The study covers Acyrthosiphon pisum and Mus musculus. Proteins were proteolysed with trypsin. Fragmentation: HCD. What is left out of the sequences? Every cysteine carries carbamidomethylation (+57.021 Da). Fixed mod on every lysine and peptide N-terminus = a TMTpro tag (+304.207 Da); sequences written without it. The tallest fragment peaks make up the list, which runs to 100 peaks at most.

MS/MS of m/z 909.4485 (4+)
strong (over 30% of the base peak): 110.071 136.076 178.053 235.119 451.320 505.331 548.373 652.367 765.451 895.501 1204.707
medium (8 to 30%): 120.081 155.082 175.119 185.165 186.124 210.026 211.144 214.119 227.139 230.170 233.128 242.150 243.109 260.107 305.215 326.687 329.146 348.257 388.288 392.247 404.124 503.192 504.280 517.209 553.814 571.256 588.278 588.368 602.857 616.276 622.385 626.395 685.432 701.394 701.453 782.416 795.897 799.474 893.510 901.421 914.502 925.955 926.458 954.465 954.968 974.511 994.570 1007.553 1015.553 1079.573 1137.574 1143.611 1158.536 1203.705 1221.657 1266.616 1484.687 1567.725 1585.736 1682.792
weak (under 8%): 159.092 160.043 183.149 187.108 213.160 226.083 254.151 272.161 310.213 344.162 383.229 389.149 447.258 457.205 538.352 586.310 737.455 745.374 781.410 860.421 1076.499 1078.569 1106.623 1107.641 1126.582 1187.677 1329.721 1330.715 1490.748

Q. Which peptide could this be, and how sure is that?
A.
* SIM[+15.9949]IQNVDVYDEGPYTCSVQTDNHPK, probability 0.99

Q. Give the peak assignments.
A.
m/z 548.373: y2
m/z 652.367: b3
m/z 110.071: imm H
m/z 765.451: b4
m/z 136.076: imm Y
m/z 451.320: y1
m/z 505.331: b2
m/z 893.510: b5
m/z 954.968: y14^2 iso1
m/z 305.215: tag ion
m/z 795.897: y11^2
m/z 926.458: y13^2 iso1
m/z 954.465: y14^2
m/z 1015.553: y6
m/z 925.955: y13^2
m/z 1007.553: b6
m/z 1143.611: y7
m/z 588.368: b3-CH4SO
m/z 799.474: y4
m/z 1221.657: b8
m/z 914.502: y5
m/z 392.247: b1
m/z 701.453: b4-CH4SO
m/z 329.146: int NVD
m/z 685.432: y3
m/z 1106.623: b7
m/z 737.455: a4
m/z 1126.582: y7-NH3
m/z 745.374: y10^2
m/z 1330.715: y9 iso1
m/z 1329.721: y9
m/z 457.205: int QNVD
m/z 1076.499: y16^2

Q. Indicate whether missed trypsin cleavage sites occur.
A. Zero.

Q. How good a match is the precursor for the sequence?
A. That is an error of +2.0 ppm, since the calculated m/z is 909.4467.

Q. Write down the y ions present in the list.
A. y1, y2, y3, y4, y5, y6, y7, y9, y10, y11, y13, y14 and y16.